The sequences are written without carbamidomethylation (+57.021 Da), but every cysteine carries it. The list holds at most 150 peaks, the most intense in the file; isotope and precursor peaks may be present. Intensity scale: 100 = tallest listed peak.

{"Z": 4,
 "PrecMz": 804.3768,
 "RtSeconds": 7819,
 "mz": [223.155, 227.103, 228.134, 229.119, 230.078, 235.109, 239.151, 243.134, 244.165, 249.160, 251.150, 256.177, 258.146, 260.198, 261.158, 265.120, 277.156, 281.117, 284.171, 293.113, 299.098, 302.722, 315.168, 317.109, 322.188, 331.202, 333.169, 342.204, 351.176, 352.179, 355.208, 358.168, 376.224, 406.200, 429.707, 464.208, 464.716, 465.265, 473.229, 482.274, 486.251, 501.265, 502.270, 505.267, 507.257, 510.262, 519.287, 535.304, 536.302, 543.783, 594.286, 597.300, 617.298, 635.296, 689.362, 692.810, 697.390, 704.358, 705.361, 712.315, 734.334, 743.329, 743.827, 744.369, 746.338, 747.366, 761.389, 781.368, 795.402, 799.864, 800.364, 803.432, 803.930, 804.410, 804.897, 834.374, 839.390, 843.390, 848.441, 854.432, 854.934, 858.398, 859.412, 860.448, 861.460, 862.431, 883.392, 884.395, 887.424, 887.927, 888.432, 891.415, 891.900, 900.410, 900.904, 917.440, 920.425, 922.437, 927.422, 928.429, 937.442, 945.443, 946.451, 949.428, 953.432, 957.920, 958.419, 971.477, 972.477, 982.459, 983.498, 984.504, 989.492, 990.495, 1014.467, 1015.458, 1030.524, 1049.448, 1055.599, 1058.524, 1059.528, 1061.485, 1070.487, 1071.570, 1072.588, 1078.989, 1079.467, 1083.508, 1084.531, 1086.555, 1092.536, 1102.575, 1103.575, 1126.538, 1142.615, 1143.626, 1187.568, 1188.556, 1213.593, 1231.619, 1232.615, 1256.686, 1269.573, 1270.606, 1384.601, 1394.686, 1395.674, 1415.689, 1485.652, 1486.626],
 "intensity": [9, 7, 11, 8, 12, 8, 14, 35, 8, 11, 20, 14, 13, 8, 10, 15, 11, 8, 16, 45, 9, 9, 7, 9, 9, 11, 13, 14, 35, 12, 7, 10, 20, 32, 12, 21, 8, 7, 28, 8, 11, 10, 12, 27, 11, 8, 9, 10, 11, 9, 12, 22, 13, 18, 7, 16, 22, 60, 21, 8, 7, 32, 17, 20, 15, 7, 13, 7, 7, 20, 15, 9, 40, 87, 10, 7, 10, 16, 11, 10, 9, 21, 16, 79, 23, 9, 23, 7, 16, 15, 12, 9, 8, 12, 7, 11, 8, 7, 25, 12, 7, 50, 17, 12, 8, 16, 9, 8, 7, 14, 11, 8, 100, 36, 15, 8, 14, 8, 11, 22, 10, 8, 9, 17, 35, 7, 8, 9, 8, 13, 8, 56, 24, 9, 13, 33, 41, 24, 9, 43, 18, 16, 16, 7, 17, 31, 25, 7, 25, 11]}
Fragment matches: 284.171 y2, 355.208 y3, 486.251 y4, 617.298 y5, 746.338 y6, 883.392 y7, 982.459 y8, 1083.508 y9, 1269.573 y11, 635.296 y11^2, 1384.601 y12, 692.810 y12^2, 1485.652 y13, 743.329 y13^2, 799.864 y14^2, 843.390 y15^2, 900.410 y16^2, 957.920 y17^2, 1014.467 y18^2, 1078.989 y19^2, 256.177 b2, 482.274 b4, 597.300 b5, 744.369 b6, 858.398 b7, 429.707 b7^2, 945.443 b8, 473.229 b8^2, 1058.524 b9, 1187.568 b10, 594.286 b10^2, 1415.689 b12, 734.334 y13-H2O^2, 834.374 y15-H2O^2, 891.415 y16-H2O^2, 891.900 y16-NH3^2, 1070.487 y19-NH3^2, 1126.538 y20-H2O^2, 239.151 b2-NH3, 927.422 b8-H2O, 464.716 b8-NH3^2, 299.098 int. DNS-H2O, 315.168 int. NSL, 317.109 int. DNS, 743.827 y13^2 iso1, 800.364 y14^2 iso1, 884.395 y7 iso1, 900.904 y16^2 iso1, 928.429 b8-H2O iso1, 946.451 b8 iso1, 958.419 y17^2 iso1, 1059.528 b9 iso1
Best candidate: VRPEDFNSLELDNSLTDGETVHEMMAHK 0.99
Elemental formula: C135H212N38O49S2
Calculated mass: 3213.4707 Da

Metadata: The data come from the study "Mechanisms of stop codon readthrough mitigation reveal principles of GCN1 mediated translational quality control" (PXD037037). The study covers Caenorhabditis elegans and Homo sapiens. Proteolytic enzyme: trypsin. Spectra were recorded on Q Exactive HF using HCD fragmentation.